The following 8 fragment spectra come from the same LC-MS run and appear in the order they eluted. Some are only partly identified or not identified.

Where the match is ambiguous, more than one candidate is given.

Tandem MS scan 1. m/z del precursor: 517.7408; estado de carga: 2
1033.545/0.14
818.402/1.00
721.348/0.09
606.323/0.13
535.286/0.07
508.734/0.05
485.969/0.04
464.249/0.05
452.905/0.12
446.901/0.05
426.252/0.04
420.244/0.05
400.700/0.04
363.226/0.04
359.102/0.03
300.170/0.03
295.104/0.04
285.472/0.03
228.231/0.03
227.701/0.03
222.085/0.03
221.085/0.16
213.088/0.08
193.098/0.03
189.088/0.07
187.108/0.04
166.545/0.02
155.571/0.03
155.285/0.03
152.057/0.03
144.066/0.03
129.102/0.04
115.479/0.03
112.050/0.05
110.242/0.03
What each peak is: 464.249 y4; 535.286 y5 +A; 606.323 y6 +A; 721.348 y7 +D; 818.402 y8 +P; 400.700 y8-H2O++; 189.088 a2; 508.734 parent-H2O++; 213.088 int. PD
First choice: DTPDAATTSR - confident
Monoisotopic mass: 1033.4676 Da; Bonds covered: 5 of 9; Source protein: Protein YIPF2 (YIPF2, Q9BWQ6); Location: 21-30

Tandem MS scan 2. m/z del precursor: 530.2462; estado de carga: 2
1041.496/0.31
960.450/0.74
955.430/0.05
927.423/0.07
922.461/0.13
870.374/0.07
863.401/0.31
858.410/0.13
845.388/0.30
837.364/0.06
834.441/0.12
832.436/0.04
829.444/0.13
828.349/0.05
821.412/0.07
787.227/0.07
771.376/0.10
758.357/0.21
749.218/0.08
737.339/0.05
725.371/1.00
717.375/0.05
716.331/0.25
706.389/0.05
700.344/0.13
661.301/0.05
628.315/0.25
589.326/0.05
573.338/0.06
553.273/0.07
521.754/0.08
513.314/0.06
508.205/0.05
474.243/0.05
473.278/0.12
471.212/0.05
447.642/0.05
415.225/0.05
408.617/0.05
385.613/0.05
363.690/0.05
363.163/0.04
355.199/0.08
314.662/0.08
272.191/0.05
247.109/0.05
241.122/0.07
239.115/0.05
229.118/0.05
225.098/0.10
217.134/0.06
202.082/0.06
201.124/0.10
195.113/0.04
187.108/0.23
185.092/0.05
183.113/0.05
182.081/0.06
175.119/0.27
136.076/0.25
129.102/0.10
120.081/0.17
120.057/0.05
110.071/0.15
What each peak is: 175.119 y1 +R; 553.273 y4 +SYQ; 700.344 y5 +F; 771.376 y6 +A; 858.410 y7 +S; 202.082 b2 +NS; 120.081 Imm-F; 136.076 Imm-Y
First choice: NSSAFSYQR - probable
Monoisotopic mass: 1058.4781 Da; Bonds covered: 5 of 8; Source protein: Condensin-2 complex subunit D3 (NCAPD3, P42695); Location: 506-514

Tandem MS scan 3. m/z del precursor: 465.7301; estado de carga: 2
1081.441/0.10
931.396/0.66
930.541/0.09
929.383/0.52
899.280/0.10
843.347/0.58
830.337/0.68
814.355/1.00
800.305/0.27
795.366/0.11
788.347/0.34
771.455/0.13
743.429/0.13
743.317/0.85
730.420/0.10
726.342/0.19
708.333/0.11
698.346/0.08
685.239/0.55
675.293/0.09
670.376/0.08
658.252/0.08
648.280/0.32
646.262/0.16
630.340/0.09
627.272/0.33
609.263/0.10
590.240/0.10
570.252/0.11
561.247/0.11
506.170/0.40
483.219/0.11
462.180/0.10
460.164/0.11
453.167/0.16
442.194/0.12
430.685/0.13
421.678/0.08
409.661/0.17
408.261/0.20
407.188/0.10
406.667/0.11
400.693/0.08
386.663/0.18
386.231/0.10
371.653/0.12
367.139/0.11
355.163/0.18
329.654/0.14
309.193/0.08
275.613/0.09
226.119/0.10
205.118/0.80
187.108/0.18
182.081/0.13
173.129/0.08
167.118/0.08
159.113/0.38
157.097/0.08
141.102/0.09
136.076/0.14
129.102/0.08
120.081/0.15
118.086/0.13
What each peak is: 118.086 y1 +V; 205.118 y2 +S; 442.194 b4; 570.252 b5 +Q; 627.272 b6 +G; 726.342 b7 +V; 187.108 y2-H2O; 609.263 b6-H2O; 708.333 b7-H2O; 795.366 b8-H2O; 157.097 a2; 698.346 a7
First choice: SPQEQGVSV - probable; PQSQGEVSV - unlikely
Monoisotopic mass: 929.4454 Da; Bonds covered: 5 of 8; Source protein: Zinc finger protein 318 (ZNF318, Q5VUA4); Location: 1907-1915

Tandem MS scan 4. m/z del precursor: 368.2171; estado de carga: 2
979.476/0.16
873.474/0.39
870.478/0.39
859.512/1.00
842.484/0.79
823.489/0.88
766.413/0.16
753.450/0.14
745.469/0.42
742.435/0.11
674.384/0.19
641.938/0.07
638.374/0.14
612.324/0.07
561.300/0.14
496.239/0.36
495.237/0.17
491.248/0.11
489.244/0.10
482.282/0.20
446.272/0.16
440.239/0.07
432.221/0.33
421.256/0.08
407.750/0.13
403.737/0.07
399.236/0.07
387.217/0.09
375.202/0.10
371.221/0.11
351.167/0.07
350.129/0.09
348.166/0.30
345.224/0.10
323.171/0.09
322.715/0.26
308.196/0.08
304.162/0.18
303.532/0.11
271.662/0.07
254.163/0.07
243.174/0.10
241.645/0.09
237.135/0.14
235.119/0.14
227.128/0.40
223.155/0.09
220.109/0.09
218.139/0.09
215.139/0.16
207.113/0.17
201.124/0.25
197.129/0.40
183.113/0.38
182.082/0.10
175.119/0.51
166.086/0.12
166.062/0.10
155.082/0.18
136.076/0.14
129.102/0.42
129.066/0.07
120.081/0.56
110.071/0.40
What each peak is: no ion series assigned
First choice: unassigned

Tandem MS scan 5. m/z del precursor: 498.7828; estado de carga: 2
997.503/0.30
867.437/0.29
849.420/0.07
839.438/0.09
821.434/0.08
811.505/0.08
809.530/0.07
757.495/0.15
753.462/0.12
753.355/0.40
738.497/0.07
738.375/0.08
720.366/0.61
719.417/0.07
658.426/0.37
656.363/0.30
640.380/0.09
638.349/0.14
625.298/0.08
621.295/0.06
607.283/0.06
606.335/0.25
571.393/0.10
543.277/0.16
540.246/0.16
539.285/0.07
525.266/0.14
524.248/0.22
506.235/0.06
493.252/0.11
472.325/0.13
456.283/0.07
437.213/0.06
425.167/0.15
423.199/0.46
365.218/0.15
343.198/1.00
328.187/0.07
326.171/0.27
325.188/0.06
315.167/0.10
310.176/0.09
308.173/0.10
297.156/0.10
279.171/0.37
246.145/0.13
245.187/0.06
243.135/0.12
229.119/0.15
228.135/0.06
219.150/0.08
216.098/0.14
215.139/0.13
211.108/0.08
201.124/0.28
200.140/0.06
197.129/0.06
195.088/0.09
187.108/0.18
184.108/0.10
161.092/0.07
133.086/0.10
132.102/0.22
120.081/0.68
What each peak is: no ion series assigned
First choice: no peptide assigned

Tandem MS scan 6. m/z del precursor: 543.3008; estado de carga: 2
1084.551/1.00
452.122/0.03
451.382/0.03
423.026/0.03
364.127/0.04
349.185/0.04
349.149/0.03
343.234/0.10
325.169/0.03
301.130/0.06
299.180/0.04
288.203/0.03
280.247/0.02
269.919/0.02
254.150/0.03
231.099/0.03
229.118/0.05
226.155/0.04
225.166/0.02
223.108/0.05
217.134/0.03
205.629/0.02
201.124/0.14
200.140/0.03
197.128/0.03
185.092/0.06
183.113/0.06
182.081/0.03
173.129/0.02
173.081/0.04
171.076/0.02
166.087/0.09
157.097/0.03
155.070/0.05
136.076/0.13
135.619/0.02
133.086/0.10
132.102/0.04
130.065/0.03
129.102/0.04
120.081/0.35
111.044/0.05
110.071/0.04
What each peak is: no ion series assigned
First choice: no peptide assigned

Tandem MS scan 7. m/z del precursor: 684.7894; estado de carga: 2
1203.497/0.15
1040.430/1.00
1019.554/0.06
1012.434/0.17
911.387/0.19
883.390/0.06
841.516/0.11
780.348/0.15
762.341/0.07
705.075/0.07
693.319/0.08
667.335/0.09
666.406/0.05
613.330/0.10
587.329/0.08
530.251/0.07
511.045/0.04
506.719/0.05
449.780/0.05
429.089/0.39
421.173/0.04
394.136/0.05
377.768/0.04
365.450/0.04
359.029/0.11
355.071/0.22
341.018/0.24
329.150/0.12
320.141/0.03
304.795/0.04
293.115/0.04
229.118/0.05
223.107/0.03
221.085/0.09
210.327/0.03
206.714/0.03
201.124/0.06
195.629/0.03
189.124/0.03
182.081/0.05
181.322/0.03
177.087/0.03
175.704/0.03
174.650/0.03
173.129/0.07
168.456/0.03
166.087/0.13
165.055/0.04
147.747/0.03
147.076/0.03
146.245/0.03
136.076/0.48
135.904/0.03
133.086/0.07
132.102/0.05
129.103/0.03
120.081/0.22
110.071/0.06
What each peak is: 166.087 y1 +F; 329.150 y2 +Y; 530.251 b4; 693.319 b5 +Y; 780.348 b6 +S; 911.387 b7 +M; 1040.430 b8 +E; 1203.497 b9 +Y; 762.341 b6-H2O; 883.390 a7; 1012.434 a8; 293.115 int. EY; 120.081 Imm-F; 136.076 Imm-Y
First choice: NRMQYSMEYF - confident
Monoisotopic mass: 1367.5638 Da; Bonds covered: 6 of 9; Source protein: Ubiquitin carboxyl-terminal hydrolase 9X (USP9X, Q93008); Location: 2001-2010

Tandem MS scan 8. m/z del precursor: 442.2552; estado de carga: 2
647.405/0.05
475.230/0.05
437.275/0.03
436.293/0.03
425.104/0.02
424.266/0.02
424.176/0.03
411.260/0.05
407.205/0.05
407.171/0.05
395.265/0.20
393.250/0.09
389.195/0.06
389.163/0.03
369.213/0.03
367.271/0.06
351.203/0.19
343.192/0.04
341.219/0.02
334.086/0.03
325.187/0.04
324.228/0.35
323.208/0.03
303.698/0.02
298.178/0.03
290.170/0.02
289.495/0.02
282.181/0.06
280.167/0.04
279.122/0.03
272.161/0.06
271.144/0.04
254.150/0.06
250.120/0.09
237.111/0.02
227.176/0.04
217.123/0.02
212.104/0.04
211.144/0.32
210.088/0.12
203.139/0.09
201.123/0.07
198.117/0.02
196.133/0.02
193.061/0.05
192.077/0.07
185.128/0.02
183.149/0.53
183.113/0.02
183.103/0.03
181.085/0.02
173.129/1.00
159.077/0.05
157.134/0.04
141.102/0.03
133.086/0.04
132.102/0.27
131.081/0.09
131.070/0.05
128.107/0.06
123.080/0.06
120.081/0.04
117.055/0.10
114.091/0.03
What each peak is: no ion series assigned
First choice: not identified

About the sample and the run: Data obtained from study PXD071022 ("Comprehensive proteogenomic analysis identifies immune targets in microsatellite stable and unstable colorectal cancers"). The analysed material came from Homo sapiens. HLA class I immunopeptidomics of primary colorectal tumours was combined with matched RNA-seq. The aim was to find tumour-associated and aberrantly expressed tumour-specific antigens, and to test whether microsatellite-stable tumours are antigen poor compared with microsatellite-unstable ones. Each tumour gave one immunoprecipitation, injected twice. Recorded for this sample: material: primary tumor tissue (colon); clinical group: colorectal adenocarcinoma; extract: HLA class I peptides (W6/32 immunoprecipitation). A protease was not used on the sample before the peptides were measured. Instrument: Orbitrap Ascend.